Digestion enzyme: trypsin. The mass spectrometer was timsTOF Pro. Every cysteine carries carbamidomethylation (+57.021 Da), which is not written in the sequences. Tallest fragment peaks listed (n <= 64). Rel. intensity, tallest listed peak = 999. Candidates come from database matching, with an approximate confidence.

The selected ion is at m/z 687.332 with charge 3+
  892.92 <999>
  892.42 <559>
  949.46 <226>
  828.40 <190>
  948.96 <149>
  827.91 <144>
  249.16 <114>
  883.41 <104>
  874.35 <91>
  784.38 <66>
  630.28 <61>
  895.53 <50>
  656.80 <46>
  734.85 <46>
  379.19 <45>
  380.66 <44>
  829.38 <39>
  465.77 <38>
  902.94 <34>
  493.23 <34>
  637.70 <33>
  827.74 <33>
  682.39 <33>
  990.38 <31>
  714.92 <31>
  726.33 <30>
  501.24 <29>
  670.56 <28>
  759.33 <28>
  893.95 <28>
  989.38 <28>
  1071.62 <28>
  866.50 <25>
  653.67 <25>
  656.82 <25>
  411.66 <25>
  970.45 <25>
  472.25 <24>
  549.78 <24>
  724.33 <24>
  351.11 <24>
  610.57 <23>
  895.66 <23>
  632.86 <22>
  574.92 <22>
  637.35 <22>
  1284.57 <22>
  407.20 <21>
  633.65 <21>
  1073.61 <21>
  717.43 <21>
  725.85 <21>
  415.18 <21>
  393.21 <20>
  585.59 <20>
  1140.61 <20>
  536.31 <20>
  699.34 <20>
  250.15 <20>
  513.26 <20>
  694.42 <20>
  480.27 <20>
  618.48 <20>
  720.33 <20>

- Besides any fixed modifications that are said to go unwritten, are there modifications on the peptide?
  No, nothing to report.

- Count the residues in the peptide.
  16 amino acid residues.

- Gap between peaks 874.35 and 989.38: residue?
  The spacing comes out at 115.03. That corresponds to aspartate (D), residue mass 115.03.

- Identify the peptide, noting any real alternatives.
  #1 YLESVRPLLDDEEYYR: 0.99

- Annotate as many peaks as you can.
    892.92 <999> [y(14)²⁺ M+1]
  892.42 <559> [y(14)²⁺]
  949.46 <226> [y(15)²⁺ M+1]
  828.40 <190> [y(13)²⁺ M+1]
  948.96 <149> [y(15)²⁺]
  827.91 <144> [y(13)²⁺]
  249.16 <114> [a(2)]
  883.41 <104> [y(14)-H2O²⁺]
  874.35 <91> [y(6)]
  784.38 <66> [y(12)²⁺]
  630.28 <61> [y(4)]
  895.53 <50> [?]
  656.80 <46> [y(10)²⁺]
  734.85 <46> [y(11)²⁺]
  379.19 <45> [?]
  380.66 <44> [?]
  829.38 <39> [?]
  465.77 <38> [?]
  902.94 <34> [?]
  493.23 <34> [b(4)]
  637.70 <33> [?]
  827.74 <33> [?]
  682.39 <33> [?]
  990.38 <31> [y(7) M+1]
  714.92 <31> [?]
  726.33 <30> [y(11)-NH3²⁺]
  501.24 <29> [y(3)]
  670.56 <28> [?]
  759.33 <28> [y(5)]
  893.95 <28> [?]
  989.38 <28> [y(7)]
  1071.62 <28> [b(9)]
  866.50 <25> [?]
  653.67 <25> [?]
  656.82 <25> [?]
  411.66 <25> [?]
  970.45 <25> [?]
  472.25 <24> [internal ESVR]
  549.78 <24> [?]
  724.33 <24> [?]
  351.11 <24> [?]
  610.57 <23> [?]
  895.66 <23> [?]
  632.86 <22> [?]
  574.92 <22> [?]
  637.35 <22> [?]
  1284.57 <22> [?]
  407.20 <21> [?]
  633.65 <21> [?]
  1073.61 <21> [?]
  717.43 <21> [?]
  725.85 <21> [y(11)-H2O²⁺]
  415.18 <21> [?]
  393.21 <20> [?]
  585.59 <20> [?]
  1140.61 <20> [?]
  536.31 <20> [b(9)²⁺]
  699.34 <20> [?]
  250.15 <20> [?]
  513.26 <20> [?]
  694.42 <20> [?]
  480.27 <20> [?]
  618.48 <20> [?]
  720.33 <20> [?]

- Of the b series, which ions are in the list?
  b4 and b9.